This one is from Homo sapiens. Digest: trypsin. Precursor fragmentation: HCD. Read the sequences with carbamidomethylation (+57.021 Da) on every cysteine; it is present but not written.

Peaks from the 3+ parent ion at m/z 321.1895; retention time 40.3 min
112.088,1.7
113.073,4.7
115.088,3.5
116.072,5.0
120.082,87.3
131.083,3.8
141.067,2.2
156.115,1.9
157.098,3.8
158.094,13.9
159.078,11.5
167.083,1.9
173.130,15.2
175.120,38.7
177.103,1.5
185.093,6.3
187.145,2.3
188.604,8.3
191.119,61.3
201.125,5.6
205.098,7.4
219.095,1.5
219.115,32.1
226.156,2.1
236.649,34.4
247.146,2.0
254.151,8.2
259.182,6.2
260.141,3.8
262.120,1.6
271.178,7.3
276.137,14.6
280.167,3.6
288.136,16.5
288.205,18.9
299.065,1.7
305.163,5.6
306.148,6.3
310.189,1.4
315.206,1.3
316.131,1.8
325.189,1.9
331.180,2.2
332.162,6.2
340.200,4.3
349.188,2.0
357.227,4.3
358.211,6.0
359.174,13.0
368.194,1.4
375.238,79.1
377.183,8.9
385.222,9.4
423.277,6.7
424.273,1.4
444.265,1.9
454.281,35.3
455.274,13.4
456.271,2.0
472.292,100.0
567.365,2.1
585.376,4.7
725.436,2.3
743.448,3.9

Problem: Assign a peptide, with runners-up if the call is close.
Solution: {"AFGTLPSLR": "99%"}

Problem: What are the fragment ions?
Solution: 175.12 = y1, 288.21 = y2, 375.24 = y3, 472.29 = y4, 236.65 = y4++, 585.38 = y5, 743.45 = y7, 219.12 = b2, 276.14 = b3, 377.18 = b4, 158.09 = y1-NH3, 271.18 = y2-NH3, 357.23 = y3-H2O, 358.21 = y3-NH3, 454.28 = y4-H2O, 567.37 = y5-H2O, 725.44 = y7-H2O, 359.17 = b4-H2O, 191.12 = a2, 349.19 = a4, 131.08 = internal-GT-CO, 141.07 = internal-GT-H2O, 157.10 = internal-PS-CO, 159.08 = internal-GT, 167.08 = internal-PS-H2O, 173.13 = internal-SL-CO, 177.10 = internal-FG-CO, 185.09 = internal-PS, 201.13 = internal-SL, 205.10 = internal-FG, 288.14 = internal-FGT-H2O, 306.15 = internal-FGT, 112.09 = immonium R-NH3, 120.08 = immonium F

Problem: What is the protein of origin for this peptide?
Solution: Nyctalopin (NYX, Q9GZU5), residues 76 to 84.

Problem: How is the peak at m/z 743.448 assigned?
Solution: m/z 743.448 is due to y7, that is, the last 7 residues (GTLPSLR), charge 1+.

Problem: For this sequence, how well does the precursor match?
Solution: Calc. m/z 321.1870, error +7.7 ppm.

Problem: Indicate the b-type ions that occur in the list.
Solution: b2, b3 and b4.